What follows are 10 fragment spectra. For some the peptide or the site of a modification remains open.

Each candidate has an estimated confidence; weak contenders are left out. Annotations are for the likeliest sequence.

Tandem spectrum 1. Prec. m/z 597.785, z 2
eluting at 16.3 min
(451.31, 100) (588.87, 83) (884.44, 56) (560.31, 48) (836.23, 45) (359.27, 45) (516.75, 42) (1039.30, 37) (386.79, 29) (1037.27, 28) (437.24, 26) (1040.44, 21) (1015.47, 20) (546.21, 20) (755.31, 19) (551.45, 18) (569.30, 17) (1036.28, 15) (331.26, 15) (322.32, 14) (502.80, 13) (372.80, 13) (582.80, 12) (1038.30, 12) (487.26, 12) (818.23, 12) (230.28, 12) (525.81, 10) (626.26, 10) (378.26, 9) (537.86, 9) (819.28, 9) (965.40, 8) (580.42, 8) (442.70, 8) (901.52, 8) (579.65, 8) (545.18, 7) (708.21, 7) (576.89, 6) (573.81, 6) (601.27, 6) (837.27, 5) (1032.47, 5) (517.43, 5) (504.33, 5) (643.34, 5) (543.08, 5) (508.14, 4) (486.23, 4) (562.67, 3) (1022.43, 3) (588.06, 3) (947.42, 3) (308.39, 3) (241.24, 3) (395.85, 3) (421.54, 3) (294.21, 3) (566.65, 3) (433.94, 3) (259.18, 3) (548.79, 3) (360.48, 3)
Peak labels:
- y3 +MSG, 294.21
- y6 +REE, 708.21
- y7 +Q, 836.23
- b1 +[TMT6plex]-E, 359.27
- b2 +Q, 487.26
- b3 +R, 643.34
- b4^2 +E, 386.79
- b5 +E, 901.52
- b5^2, 451.31
- b6 +M, 1032.47
- b6^2, 516.75
- b7^2 +S, 560.31
- b3-17, 626.26
- b4-17, 755.31
- b5-17, 884.44
- b6-17, 1015.47
- a1, 331.26
- prec-18^2, 588.87
- y7 13C, 837.27
Call: [TMT6plex]-EQREEMSG
Estimated confidence: 90%

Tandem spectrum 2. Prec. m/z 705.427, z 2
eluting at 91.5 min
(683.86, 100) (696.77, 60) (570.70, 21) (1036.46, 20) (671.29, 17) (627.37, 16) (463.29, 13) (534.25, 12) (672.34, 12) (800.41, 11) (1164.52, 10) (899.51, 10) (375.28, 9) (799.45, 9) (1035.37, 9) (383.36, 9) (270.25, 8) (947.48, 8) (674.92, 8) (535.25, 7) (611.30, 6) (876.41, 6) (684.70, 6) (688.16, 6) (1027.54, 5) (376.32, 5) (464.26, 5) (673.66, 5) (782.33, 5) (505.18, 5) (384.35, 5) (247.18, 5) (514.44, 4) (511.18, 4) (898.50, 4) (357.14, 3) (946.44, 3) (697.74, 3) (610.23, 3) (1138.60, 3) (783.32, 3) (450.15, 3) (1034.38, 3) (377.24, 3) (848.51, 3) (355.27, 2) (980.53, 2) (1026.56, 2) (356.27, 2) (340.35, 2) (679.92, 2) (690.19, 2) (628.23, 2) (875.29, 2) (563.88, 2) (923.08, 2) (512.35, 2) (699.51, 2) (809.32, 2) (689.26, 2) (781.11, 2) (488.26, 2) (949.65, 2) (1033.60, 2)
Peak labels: nothing assigned
Call: unassigned

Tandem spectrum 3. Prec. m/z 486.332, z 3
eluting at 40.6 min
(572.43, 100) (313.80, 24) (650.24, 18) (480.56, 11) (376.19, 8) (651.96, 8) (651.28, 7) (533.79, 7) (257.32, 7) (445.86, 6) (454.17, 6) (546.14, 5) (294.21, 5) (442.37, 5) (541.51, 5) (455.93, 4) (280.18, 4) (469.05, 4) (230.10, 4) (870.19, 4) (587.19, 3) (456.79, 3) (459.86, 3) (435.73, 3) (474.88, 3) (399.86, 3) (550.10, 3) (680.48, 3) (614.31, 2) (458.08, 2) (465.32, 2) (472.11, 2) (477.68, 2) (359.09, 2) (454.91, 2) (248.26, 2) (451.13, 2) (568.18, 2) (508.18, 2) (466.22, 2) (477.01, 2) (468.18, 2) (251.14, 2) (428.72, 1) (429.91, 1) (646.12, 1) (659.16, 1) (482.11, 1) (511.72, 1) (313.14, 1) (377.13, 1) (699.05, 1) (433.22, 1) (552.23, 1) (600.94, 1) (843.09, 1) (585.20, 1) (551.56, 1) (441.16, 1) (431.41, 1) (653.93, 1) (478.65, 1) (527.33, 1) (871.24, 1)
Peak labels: nothing assigned
Call: not identified

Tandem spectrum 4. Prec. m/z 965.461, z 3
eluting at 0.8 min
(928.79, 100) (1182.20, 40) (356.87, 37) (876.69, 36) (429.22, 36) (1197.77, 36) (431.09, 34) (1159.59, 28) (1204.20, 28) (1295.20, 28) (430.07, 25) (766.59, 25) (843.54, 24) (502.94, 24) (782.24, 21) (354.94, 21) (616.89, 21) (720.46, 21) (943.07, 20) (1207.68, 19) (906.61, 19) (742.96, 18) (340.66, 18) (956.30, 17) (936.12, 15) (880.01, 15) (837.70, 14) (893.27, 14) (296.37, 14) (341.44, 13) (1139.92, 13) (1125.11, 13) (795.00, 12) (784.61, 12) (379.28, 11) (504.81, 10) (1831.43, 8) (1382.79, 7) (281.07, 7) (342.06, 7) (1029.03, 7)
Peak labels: nothing assigned
Call: no peptide assigned

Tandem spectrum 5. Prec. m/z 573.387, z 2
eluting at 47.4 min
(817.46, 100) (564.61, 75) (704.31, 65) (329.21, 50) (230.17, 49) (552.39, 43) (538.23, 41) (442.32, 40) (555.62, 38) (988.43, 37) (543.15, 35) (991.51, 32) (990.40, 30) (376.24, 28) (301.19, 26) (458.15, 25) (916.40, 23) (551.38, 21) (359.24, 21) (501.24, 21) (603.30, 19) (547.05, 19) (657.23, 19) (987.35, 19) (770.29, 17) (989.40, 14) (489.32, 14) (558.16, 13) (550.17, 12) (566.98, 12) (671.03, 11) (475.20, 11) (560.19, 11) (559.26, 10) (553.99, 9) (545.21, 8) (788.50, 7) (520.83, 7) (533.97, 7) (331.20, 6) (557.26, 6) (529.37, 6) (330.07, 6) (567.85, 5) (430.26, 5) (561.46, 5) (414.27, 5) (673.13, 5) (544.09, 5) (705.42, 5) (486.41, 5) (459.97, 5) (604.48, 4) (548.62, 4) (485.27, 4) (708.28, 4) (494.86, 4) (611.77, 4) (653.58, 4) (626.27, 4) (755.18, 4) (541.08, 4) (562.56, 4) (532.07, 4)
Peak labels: nothing assigned
Call: unassigned

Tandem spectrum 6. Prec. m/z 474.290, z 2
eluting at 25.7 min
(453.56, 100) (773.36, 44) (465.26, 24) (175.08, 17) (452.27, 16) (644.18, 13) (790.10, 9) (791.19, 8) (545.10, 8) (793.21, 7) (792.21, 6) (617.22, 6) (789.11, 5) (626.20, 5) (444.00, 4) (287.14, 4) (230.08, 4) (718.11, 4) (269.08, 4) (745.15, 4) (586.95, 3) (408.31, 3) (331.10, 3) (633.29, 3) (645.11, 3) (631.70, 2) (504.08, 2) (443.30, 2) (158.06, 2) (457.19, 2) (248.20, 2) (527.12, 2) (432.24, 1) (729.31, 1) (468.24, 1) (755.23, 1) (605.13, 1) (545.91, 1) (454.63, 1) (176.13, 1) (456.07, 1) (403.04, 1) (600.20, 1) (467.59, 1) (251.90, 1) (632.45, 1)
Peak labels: nothing assigned
Call: unknown

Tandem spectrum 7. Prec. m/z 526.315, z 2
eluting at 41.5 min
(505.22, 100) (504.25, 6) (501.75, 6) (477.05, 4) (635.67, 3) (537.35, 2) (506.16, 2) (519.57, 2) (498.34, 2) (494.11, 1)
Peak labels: nothing assigned
Call: no peptide assigned

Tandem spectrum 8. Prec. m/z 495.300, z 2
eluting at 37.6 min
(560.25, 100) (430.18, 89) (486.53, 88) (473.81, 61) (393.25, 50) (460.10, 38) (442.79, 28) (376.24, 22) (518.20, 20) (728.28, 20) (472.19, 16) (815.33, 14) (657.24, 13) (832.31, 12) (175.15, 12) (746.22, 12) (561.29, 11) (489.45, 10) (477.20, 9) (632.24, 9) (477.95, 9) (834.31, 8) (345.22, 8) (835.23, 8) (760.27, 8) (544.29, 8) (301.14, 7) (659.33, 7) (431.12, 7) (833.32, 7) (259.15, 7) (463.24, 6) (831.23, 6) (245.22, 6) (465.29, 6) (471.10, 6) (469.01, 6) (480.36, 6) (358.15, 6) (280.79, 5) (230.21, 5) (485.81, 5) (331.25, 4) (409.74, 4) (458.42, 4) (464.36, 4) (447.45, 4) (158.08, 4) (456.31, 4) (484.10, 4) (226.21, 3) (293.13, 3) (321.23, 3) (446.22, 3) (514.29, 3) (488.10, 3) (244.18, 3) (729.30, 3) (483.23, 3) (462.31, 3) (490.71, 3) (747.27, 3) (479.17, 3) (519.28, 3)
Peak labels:
- y1 +R, 175.15
- y4 +LAS, 446.22
- y5 +N, 560.25
- y6 +V, 659.33
- b1 +[TMT6plex]-T, 331.25
- b2 +V, 430.18
- b3 +N, 544.29
- b4 +L, 657.24
- b5 +A, 728.28
- b6 +S, 815.33
- y1-17, 158.08
- prec-18^2, 486.53
- b2 13C, 431.12
- y5 13C, 561.29
- b5 13C, 729.30
Call: [TMT6plex]-TVNLASR
Estimated confidence: 35%
Other possibilities: [TMT6plex]-TVNIASR - 35%; other - 30%

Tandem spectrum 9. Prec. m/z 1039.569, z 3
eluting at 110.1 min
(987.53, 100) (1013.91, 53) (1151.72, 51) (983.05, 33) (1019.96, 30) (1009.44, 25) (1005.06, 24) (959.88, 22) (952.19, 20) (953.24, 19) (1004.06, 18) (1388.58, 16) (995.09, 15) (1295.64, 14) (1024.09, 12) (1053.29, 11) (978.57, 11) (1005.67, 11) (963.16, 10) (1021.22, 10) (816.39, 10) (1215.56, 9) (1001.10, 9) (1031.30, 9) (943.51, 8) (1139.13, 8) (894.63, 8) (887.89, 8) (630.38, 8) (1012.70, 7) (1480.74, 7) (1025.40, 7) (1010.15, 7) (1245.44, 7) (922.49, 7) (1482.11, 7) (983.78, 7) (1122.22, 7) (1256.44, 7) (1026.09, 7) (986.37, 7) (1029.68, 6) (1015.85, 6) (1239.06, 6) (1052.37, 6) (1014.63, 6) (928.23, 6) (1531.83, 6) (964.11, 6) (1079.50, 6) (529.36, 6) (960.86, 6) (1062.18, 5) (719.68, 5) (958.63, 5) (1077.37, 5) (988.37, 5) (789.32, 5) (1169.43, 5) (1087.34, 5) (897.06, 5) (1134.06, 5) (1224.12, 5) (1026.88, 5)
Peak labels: nothing assigned
Call: unidentified

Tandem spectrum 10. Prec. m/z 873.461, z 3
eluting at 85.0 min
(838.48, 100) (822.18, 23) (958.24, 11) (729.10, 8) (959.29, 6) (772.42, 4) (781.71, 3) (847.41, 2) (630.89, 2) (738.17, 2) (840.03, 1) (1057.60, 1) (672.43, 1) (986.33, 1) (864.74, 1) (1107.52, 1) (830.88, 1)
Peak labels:
- y9, 958.24
- b12^2, 781.71
- b11-18^2, 729.10
- b12-18^2, 772.42
- b13-18^2, 822.18
- y9 13C, 959.29
Call: [TMT6plex]-SQC[Carbamidomethyl]QISLDVTLSVPNVSEGTVR
Estimated confidence: 60%
Other possibilities: other - 40%

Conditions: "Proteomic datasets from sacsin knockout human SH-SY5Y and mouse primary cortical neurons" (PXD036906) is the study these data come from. The sample material stems from Mus musculus. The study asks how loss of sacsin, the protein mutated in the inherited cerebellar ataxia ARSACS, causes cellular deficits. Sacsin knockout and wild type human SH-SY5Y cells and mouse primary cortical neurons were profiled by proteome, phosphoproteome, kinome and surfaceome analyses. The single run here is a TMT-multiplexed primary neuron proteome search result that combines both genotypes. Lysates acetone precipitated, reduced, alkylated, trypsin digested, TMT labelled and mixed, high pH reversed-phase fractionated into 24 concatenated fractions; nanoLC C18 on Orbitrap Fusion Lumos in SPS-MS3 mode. Enzyme: trypsin. The peptide ions were fragmented by CID. Fragment m/z values are accurate only to about 0.5.